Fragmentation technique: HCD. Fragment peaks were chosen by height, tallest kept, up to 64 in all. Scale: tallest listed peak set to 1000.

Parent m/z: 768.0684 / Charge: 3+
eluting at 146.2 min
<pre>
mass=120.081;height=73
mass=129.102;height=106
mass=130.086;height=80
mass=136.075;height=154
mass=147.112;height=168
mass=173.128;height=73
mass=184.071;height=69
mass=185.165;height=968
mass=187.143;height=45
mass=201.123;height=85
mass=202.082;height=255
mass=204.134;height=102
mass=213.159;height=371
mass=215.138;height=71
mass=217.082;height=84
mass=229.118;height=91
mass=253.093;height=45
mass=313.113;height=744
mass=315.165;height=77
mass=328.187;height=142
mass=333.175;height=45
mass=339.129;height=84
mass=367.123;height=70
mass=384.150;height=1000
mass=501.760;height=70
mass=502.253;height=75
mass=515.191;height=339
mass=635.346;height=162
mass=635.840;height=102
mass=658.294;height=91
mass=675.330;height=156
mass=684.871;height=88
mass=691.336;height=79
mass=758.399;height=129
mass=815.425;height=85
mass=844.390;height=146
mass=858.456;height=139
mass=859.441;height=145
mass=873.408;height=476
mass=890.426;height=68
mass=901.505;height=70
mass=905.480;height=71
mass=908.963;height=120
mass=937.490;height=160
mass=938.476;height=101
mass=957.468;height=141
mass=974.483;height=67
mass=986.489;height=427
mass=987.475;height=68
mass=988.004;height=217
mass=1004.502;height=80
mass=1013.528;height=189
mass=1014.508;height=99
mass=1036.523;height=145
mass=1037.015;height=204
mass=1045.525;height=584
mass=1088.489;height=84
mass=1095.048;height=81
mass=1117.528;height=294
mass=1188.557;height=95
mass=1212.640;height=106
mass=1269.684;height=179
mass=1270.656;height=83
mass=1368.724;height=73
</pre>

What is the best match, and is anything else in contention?
IVDTGTSLM(+15.99)VGPVDEVRELQK (confidence 99%)

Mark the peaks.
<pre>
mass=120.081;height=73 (n/a)
mass=129.102;height=106 (y1-H2O)
mass=130.086;height=80 (y1-NH3)
mass=136.075;height=154 (n/a)
mass=147.112;height=168 (y1)
mass=173.128;height=73 (n/a)
mass=184.071;height=69 (n/a)
mass=185.165;height=968 (a2)
mass=187.143;height=45 (n/a)
mass=201.123;height=85 (n/a)
mass=202.082;height=255 (n/a)
mass=204.134;height=102 (n/a)
mass=213.159;height=371 (b2)
mass=215.138;height=71 (n/a)
mass=217.082;height=84 (n/a)
mass=229.118;height=91 (n/a)
mass=253.093;height=45 (n/a)
mass=313.113;height=744 (n/a)
mass=315.165;height=77 (n/a)
mass=328.187;height=142 (b3)
mass=333.175;height=45 (n/a)
mass=339.129;height=84 (n/a)
mass=367.123;height=70 (n/a)
mass=384.150;height=1000 (n/a)
mass=501.760;height=70 (n/a)
mass=502.253;height=75 (n/a)
mass=515.191;height=339 (n/a)
mass=635.346;height=162 (y11++)
mass=635.840;height=102 (n/a)
mass=658.294;height=91 (n/a)
mass=675.330;height=156 (n/a)
mass=684.871;height=88 (y12++)
mass=691.336;height=79 (n/a)
mass=758.399;height=129 (y13++)
mass=815.425;height=85 (n/a)
mass=844.390;height=146 (n/a)
mass=858.456;height=139 (y15++)
mass=859.441;height=145 (n/a)
mass=873.408;height=476 (n/a)
mass=890.426;height=68 (n/a)
mass=901.505;height=70 (y7)
mass=905.480;height=71 (y17-CH4SO++)
mass=908.963;height=120 (y16++)
mass=937.490;height=160 (y17++)
mass=938.476;height=101 (n/a)
mass=957.468;height=141 (n/a)
mass=974.483;height=67 (n/a)
mass=986.489;height=427 (n/a)
mass=987.475;height=68 (n/a)
mass=988.004;height=217 (y18++)
mass=1004.502;height=80 (n/a)
mass=1013.528;height=189 (y19-CH4SO++)
mass=1014.508;height=99 (b19++)
mass=1036.523;height=145 (y19-H2O++)
mass=1037.015;height=204 (y19-NH3++)
mass=1045.525;height=584 (y19++)
mass=1088.489;height=84 (n/a)
mass=1095.048;height=81 (y20++)
mass=1117.528;height=294 (n/a)
mass=1188.557;height=95 (n/a)
mass=1212.640;height=106 (y10)
mass=1269.684;height=179 (y11)
mass=1270.656;height=83 (n/a)
mass=1368.724;height=73 (y12)
</pre>

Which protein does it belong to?
Cathepsin D (CTSD, P07339), residues 293 to 313.

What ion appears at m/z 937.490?
m/z 937.490 = y17++; the last 17 residues (GTSLMVGPVDEVRELQK), charge 2+.

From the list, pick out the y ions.
y1, y7, y10, y11, y12, y13, y15, y16, y17, y18, y19 and y20.

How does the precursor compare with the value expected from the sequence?
The calculated m/z is 768.0701, so the error is -2.3 ppm.